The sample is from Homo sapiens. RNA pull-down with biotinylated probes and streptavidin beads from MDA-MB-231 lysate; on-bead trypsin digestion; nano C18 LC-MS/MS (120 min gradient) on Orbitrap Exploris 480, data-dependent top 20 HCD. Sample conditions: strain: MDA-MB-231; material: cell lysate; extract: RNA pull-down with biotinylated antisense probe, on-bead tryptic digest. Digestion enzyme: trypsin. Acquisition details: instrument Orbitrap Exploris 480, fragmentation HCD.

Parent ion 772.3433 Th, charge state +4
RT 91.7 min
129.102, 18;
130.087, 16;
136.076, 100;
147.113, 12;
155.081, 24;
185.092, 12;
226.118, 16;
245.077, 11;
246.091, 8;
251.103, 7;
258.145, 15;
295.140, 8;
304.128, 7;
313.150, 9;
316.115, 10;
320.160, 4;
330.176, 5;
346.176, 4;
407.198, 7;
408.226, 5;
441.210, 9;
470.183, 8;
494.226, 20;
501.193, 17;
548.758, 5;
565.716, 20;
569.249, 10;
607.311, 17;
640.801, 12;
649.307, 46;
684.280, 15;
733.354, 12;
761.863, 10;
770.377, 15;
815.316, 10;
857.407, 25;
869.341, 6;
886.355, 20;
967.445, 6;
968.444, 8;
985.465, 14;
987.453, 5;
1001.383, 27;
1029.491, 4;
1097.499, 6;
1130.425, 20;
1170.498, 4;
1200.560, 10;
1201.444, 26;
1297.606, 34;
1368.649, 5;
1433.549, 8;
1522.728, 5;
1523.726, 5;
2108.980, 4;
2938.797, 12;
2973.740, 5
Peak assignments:
- y1-H2O, 129.102
- y1-NH3, 130.087
- immonium Y, 136.076
- y1, 147.113
- int. GP, 155.081
- int. PS, 185.092
- int. GPA, 226.118
- int. DE, 245.077
- int. YS, 251.103
- y2-H2O, 258.145
- int. PSQ-H2O, 295.140
- int. PSQ, 313.150
- int. ADE, 316.115
- y3, 407.198
- int. PSQQ, 441.210
- b4, 470.183
- y4, 494.226
- b9++, 501.193
- y9-NH3++, 548.758
- b10++, 565.716
- b5, 569.249
- y5, 607.311
- y11-NH3++, 640.801
- y11++, 649.307
- b6, 684.280
- y13++, 733.354
- y14++, 761.863
- y6, 770.377
- b7, 815.316
- y7, 857.407
- b8, 886.355
- y8-H2O, 967.445
- y8-NH3, 968.444
- y8, 985.465
- b9, 1001.383
- b10, 1130.425
- y10, 1200.560
- y11, 1297.606
- y12, 1368.649
- b13-H2O, 1433.549
- y14, 1522.728
- y14 isotope, 1523.726
Interpretation: NSMHVDMADEAYSIGPAPSQQSYLSMEK
Reliability: 99%
Formula: C130H200N34O47S3 | Calculated monoisotopic mass: 3085.3467 Da | Backbone bonds with an ion: 19 of 27 | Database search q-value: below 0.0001 | Source protein: Methylcrotonoyl-CoA carboxylase subunit alpha, mitochondrial (MCCC1, Q96RQ3) | Location: 85-112 | Protein's organism: Homo sapiens | Precursor neutral mass: 3085.344 Da | Order not fixed by the main ion series: N1-H4, A11-I14, S19-Q20, M26-E27